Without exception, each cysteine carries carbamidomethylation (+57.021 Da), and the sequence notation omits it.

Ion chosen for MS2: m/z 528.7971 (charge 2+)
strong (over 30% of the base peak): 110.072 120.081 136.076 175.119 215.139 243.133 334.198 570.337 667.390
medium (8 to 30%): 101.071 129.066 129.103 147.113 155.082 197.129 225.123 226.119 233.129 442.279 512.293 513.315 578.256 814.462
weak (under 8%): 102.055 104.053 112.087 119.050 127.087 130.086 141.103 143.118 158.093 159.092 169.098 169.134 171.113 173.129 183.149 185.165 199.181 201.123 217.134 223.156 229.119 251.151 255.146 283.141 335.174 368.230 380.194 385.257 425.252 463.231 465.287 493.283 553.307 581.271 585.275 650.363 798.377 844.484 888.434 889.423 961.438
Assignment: EIFPGAGPIR
Conf.: near certain, 99%
Molecular formula: C49H77N13O13
Calculated mass: 1055.5764 Da
Precursor mass error: +3.1 ppm
Bond coverage: 7 of 9
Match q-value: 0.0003
Protein match: RNA binding protein Jsn1 (NCU06199, Q7SBC4)
Taxon: Neurospora crassa
Observed mass: 1055.580 Da
Order not shown by the fragments: E1-I2, P8-I9
Peak identities:
ion	m/z
y7	667.39
imm. F	120.08
a2	215.14
y6	570.34
y7 2+	334.20
y1	175.12
b2	243.13
y8	814.46
y5	513.32
PG internal	155.08
y4	442.28
PGA internal	226.12
GA-CO internal	101.07
b2-H2O	225.12
GA internal	129.07
y7-NH3	650.36
a1	102.06
y1-NH3	158.09
PG-CO internal	127.09
y4-NH3	425.25
y3	385.26
PGAG internal	283.14
y3-NH3	368.23
imm. R-NH3	112.09
PGAGP internal	380.19
y6-NH3	553.31

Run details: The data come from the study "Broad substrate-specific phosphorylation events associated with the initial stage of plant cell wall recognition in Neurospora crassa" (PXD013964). The biological source of the sample is Neurospora crassa. Sample details: strain: FGSC 2489; genotype: wild type; medium: Vogel's salts, pre-grown on 2% sucrose; treatment: D-galacturonic acid + L-rhamnose; dose: 1 mM each; time: 2 minute. Peptides were produced with trypsin as the protease. Spectra were acquired on Q Exactive.